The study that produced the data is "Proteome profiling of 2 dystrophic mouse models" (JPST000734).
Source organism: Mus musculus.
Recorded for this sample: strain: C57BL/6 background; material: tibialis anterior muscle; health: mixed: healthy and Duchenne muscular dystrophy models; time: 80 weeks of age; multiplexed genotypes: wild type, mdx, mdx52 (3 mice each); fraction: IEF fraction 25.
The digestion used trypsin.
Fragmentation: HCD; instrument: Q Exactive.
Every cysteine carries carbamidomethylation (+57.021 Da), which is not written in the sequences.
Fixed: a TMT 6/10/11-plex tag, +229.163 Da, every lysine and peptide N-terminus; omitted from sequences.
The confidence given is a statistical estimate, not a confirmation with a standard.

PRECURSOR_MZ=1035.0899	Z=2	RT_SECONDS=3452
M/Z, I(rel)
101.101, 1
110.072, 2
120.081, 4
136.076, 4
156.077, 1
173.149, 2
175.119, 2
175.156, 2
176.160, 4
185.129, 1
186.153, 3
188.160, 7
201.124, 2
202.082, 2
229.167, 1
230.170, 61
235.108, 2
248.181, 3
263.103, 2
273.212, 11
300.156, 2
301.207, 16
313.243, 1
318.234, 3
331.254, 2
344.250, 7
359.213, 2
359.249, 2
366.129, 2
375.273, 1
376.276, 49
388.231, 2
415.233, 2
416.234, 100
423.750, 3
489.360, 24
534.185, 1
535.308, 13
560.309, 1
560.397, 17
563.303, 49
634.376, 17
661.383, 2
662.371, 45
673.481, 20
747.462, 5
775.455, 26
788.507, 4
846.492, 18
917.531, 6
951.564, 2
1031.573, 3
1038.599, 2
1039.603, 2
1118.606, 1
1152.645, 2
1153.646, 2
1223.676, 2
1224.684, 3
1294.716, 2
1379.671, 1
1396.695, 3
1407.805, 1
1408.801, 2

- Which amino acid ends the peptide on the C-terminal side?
  K (lysine).

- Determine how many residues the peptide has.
  Peptide length = 15 residues.

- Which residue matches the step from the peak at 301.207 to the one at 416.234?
  The difference is 115.027, which corresponds to aspartate (D), residue mass 115.027.

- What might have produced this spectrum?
  - ADFVLAANSYDLAIK - 0.99

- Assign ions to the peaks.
  416.23 [b2], 230.17 [tag ion], 376.28 [y1], 563.30 [b3], 662.37 [b4], 775.46 [b5], 489.36 [y2], 673.48 [y4], 846.49 [b6], 560.40 [y3], 634.38 [a4], 301.21 [b1], 535.31 [a3], 273.21 [a1], 917.53 [b7], 747.46 [a5], 788.51 [y5], 136.08 [imm. Y], 120.08 [imm. F], 1031.57 [b8], 1396.70 [b11], 1224.68 [y9 M+1], 1223.68 [y9], 263.10 [internal DF], 359.25 [y1-NH3], 951.56 [y6], 235.11 [internal DF-CO], 1039.60 [y7 M+1], 202.08 [internal NS], 1294.72 [y10], 1038.60 [y7], 1153.65 [y8 M+1], 366.13 [internal SYD], 300.16 [internal DLA], 1408.80 [y11 M+1], 1152.65 [y8], 1407.81 [y11], 1118.61 [b9], 1379.67 [b11-NH3], 185.13 [internal LA]

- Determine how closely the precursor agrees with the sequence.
  Error in ppm: +2.0 (calculated m/z 1035.0878).

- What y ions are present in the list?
  y1, y2, y3, y4, y5, y6, y7, y8, y9, y10 and y11.